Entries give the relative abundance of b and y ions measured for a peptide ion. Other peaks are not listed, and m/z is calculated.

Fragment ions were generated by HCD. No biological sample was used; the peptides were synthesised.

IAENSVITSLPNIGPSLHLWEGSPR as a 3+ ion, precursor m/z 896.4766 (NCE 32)
{175.119, 0.029} y1;
{185.128, 0.159} b2;
{272.172, 0.045} y2;
{314.171, 0.075} b3;
{359.204, 0.020} y3;
{366.177, 0.015} y6++;
{416.225, 0.165} y4;
{428.214, 0.036} b4;
{491.249, 0.029} y8++;
{515.246, 0.054} b5;
{545.268, 0.093} y5;
{591.307, 0.016} y10++;
{614.314, 0.080} b6;
{639.833, 0.080} y11++;
{668.344, 0.221} y12++;
{724.886, 0.139} y13++;
{731.347, 0.200} y6;
{781.907, 0.067} y14++;
{830.434, 1.000} y15++;
{844.431, 0.158} y7;
{886.976, 0.099} y16++;
{930.492, 0.076} y17++;
{981.016, 0.099} y18++;
{981.490, 0.336} y8;
{1037.558, 0.117} y19++;
{1087.092, 0.015} y20++;
{1094.574, 0.042} y9;
{1181.606, 0.029} y10;
{1278.659, 0.268} y11;
{1335.680, 0.536} y12;
{1352.742, 0.012} b13;
{1448.765, 0.078} y13;
{1562.807, 0.051} y14;
{1659.860, 0.320} y15;
{1859.976, 0.013} y17

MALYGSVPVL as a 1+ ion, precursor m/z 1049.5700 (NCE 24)
{203.085, 0.007} b2;
{231.170, 0.004} y2;
{316.169, 0.042} b3;
{328.223, 0.313} y3;
{427.292, 0.100} y4;
{479.232, 0.074} b4;
{514.324, 0.011} y5;
{536.254, 0.112} b5;
{571.345, 0.033} y6;
{623.286, 0.169} b6;
{722.354, 1.000} b7;
{734.408, 0.074} y7;
{819.407, 0.031} b8;
{847.492, 0.021} y8;
{918.475, 0.067} b9

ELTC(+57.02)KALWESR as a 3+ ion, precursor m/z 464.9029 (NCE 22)
{175.119, 0.022} y1;
{243.134, 0.060} b2;
{262.151, 0.194} y2;
{289.140, 0.294} y4++;
{345.682, 0.059} y5++;
{352.176, 0.006} b6++;
{391.194, 0.497} y3;
{408.718, 0.010} b7++;
{445.248, 0.126} y7++;
{525.263, 0.353} y8++;
{575.787, 0.943} y9++;
{577.273, 1.000} y4;
{632.329, 0.049} y10++;
{690.357, 0.143} y5;
{703.344, 0.051} b6;
{761.394, 0.054} y6;
{816.428, 0.035} b7

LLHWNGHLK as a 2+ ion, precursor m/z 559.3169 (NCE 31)
{147.113, 0.426} y1;
{227.175, 0.135} b2;
{260.197, 0.452} y2;
{364.234, 1.000} b3;
{397.256, 0.053} y3;
{454.277, 0.417} y4;
{550.314, 0.116} b4;
{568.320, 0.043} y5;
{858.437, 0.097} b7;
{971.521, 0.031} b8

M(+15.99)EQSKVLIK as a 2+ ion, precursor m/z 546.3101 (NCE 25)
{147.113, 1.000} y1;
{260.197, 0.558} y2;
{277.085, 0.289} b2;
{360.173, 0.028} b6++;
{373.281, 0.240} y3;
{405.144, 0.210} b3;
{408.271, 0.065} y7++;
{416.715, 0.171} b7++;
{472.349, 0.151} y4;
{472.792, 0.027} y8++;
{473.257, 0.077} b8++;
{492.176, 0.080} b4;
{600.444, 0.062} y5;
{620.271, 0.087} b5;
{687.476, 0.254} y6;
{719.339, 0.306} b6;
{815.535, 0.359} y7;
{832.423, 0.841} b7;
{944.578, 0.064} y8;
{945.507, 0.848} b8

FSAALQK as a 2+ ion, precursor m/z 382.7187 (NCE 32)
{147.113, 0.231} y1;
{235.108, 0.238} b2;
{275.171, 0.568} y2;
{306.145, 0.063} b3;
{377.182, 0.044} b4;
{388.255, 0.412} y3;
{459.293, 0.407} y4;
{530.330, 0.641} y5;
{617.362, 1.000} y6

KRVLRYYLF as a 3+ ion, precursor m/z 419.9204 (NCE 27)
{166.086, 0.633} y1;
{279.170, 0.029} y2;
{285.203, 0.007} b2;
{408.764, 0.055} b6++;
{490.295, 0.755} b7++;
{546.837, 1.000} b8++;
{565.329, 0.007} y8++;
{979.584, 0.013} b7

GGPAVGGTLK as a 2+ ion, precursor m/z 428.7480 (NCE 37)
{115.050, 0.139} b2;
{147.113, 0.842} y1;
{212.103, 0.734} b3;
{260.197, 0.406} y2;
{283.140, 0.375} b4;
{361.245, 0.069} y3;
{371.727, 0.309} y8++;
{382.208, 0.075} b5;
{418.266, 0.116} y4;
{475.287, 1.000} y5;
{574.356, 0.930} y6;
{645.393, 0.921} y7;
{742.446, 0.051} y8

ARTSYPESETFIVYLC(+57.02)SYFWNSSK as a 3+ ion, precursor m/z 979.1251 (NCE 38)
{147.113, 0.271} y1;
{234.145, 0.230} y2;
{321.177, 0.633} y3;
{403.196, 0.177} b7++;
{416.225, 0.152} b4;
{435.220, 0.704} y4;
{561.757, 0.134} b10++;
{579.289, 0.947} b5;
{621.299, 0.884} y5;
{691.833, 0.144} b12++;
{768.367, 0.626} y6;
{805.384, 0.746} b7;
{892.416, 0.143} b8;
{931.431, 0.320} y7;
{1018.463, 0.407} y8;
{1022.480, 0.148} y16++;
{1122.506, 0.503} b10;
{1178.494, 0.451} y9;
{1269.575, 1.000} b11;
{1291.578, 0.252} y10;
{1382.659, 0.504} b12;
{1481.727, 0.320} b13;
{1644.790, 0.204} b14

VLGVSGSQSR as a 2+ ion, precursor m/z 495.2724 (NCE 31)
{175.119, 0.017} y1;
{213.160, 0.196} b2;
{262.151, 0.007} y2;
{270.181, 0.198} b3;
{311.151, 0.009} y6++;
{360.685, 0.010} y7++;
{369.250, 0.009} b4;
{390.210, 0.009} y3;
{445.738, 0.015} y9++;
{477.242, 0.020} y4;
{534.263, 0.132} y5;
{621.295, 0.602} y6;
{720.363, 0.077} y7;
{777.385, 1.000} y8;
{890.469, 0.089} y9

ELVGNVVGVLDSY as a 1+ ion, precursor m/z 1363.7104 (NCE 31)
{182.081, 0.045} y1;
{243.134, 0.212} b2;
{269.113, 0.129} y2;
{342.202, 0.461} b3;
{384.140, 0.067} y3;
{399.224, 0.238} b4;
{497.224, 0.121} y4;
{513.267, 0.513} b5;
{596.293, 0.035} y5;
{612.335, 1.000} b6;
{653.314, 0.067} y6;
{711.404, 0.226} b7;
{752.383, 0.170} y7;
{768.425, 0.339} b8;
{851.451, 0.036} y8;
{867.493, 0.255} b9;
{980.578, 0.035} b10

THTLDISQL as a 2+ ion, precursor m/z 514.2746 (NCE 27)
{132.102, 0.316} y1;
{239.114, 0.238} b2;
{260.160, 0.169} y2;
{284.640, 0.019} b5++;
{340.162, 0.114} b3;
{341.182, 0.078} b6++;
{347.193, 0.086} y3;
{384.698, 0.137} b7++;
{448.727, 0.026} b8++;
{453.246, 0.074} b4;
{568.273, 1.000} b5;
{681.357, 0.881} b6;
{768.389, 0.313} b7;
{896.447, 0.237} b8

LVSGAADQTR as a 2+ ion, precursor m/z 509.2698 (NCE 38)
{175.119, 0.112} y1;
{213.160, 0.159} b2;
{276.167, 0.023} y2;
{300.192, 0.016} b3;
{404.225, 0.220} y3;
{519.252, 0.085} y4;
{590.289, 0.126} y5;
{661.326, 0.065} y6;
{718.348, 0.172} y7;
{805.380, 1.000} y8;
{904.448, 0.063} y9